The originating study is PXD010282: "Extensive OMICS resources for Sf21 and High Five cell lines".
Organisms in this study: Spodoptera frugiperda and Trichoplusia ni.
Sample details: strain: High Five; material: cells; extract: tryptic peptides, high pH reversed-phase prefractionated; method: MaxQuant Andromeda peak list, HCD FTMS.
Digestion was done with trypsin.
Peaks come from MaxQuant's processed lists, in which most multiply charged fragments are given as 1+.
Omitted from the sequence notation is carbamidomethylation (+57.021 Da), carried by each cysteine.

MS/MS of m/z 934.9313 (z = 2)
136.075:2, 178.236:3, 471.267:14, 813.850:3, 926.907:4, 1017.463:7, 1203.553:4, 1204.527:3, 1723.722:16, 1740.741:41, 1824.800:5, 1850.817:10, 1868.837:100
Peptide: QFYNLWGSSEADPAQR, about even
Observed mass: 1867.848 Da
Peak assignments:
471.267 → y(4)
1017.463 → y(10)
1203.553 → y(11)
136.075 → imm Y